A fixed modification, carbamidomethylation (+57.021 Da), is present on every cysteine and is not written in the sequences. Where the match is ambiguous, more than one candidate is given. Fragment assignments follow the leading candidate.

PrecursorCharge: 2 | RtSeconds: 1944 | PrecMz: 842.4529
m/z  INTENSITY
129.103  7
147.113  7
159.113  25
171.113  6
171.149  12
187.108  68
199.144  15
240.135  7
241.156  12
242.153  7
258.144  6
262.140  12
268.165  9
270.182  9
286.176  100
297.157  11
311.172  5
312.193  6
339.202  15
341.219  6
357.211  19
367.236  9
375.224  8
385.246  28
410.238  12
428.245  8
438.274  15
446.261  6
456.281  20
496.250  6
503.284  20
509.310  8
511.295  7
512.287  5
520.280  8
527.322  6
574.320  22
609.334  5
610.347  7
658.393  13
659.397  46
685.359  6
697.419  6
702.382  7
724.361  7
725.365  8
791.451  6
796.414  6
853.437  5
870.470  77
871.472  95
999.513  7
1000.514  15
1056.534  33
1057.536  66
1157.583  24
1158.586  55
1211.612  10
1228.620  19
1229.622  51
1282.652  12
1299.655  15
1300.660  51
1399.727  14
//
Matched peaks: none made
Assignment: unassigned

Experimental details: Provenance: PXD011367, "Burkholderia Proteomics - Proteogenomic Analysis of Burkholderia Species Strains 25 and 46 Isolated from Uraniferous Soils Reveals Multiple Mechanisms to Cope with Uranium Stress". Source organism: Burkholderia sp. H5.7(2011). Experimental condition: strain: SRS-46; genome: SAMN08567954; material: cells; treatment: untreated (no uranium); dose: 0 µM uranium; time: 1 day; medium: 4 M medium with 0.04% yeast extract. The digestion used trypsin. Instrument: Q Exactive.